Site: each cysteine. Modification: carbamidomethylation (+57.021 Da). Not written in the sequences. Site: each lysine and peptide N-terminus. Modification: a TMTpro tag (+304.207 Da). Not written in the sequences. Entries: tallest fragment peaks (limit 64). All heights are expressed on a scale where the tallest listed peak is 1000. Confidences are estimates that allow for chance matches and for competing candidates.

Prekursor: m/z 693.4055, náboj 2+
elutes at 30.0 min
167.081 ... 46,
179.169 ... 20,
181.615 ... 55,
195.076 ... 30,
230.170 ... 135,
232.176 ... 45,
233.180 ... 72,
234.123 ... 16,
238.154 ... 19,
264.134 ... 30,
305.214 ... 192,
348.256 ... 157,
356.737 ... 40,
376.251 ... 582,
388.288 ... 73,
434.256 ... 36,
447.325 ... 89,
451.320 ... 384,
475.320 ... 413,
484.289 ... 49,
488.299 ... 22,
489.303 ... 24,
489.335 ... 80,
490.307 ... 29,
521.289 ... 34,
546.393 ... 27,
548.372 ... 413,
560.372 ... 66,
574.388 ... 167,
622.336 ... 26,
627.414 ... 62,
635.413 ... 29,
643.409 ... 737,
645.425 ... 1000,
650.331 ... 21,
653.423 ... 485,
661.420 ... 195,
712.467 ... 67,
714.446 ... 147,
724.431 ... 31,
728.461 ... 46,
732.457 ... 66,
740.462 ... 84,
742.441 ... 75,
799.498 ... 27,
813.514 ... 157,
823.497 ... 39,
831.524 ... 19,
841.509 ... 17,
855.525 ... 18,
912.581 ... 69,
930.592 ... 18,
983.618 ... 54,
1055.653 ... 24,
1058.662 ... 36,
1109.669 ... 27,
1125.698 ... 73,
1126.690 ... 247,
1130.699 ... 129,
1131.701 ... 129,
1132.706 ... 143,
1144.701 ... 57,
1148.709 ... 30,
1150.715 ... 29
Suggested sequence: AVVS[Phospho]PPK
Match confidence: 99%
Close rivals: none found
Theoretical neutral mass: 1384.7976 Da
Matched intensity: 60%
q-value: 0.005
Observed mass: 1384.796 Da
Fragment matches: 645.43 [y3] | 643.41 [b4-H3PO4] | 376.25 [b1] | 475.32 [b2] | 548.37 [y2] | 451.32 [y1] | 305.21 [whole tag] | 574.39 [b3] | 348.26 [a1] | 813.51 [y5-H3PO4] | 714.45 [y4-H3PO4] | 447.33 [a2] | 740.46 [b5-H3PO4] | 912.58 [y6-H3PO4] | 627.41 [y3-H2O] | 546.39 [a3]

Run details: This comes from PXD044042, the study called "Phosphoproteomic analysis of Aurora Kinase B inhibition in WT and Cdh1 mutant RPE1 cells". Organism: Homo sapiens. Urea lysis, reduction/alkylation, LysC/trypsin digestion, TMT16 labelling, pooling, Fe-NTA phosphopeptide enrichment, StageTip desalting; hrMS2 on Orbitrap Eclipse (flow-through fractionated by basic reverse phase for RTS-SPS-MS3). Experimental condition: strain: RPE1; material: cells; tmt mix: wild type and Cdh1 mutant, barasertib and untreated. The protease used was trypsin. The fragmentation method was HCD, and the measurements were made on Orbitrap Eclipse.